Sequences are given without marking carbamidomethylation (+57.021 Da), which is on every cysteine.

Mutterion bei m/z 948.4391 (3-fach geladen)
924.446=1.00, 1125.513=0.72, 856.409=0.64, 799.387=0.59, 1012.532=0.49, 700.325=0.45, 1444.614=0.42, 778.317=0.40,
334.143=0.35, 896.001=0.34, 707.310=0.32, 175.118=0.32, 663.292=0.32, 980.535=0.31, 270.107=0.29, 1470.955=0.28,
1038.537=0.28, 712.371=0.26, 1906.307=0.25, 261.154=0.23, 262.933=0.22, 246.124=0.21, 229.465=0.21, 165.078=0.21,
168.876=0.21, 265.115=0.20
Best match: N(deam)AIREDVGPGDYSSLACIPDTAHGQAK - about even, 55%
Fragment matches:
* 270.107 = int(PGD)
* 700.325 = b6
* 712.371 = y7
* 799.387 = b7
* 856.409 = b8
* 924.446 = y9
* 1125.513 = b11
* 1444.614 = b14-H2O

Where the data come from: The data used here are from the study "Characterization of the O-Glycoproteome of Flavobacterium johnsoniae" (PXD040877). Species: Flavobacterium johnsoniae UW101. Conditions of this sample: strain: UW101; material: soluble fraction; extract: SDS-PAGE gel bands, trypsin digest. Protease used: trypsin. The mass spectrometer used for acquisition was Orbitrap Fusion Lumos.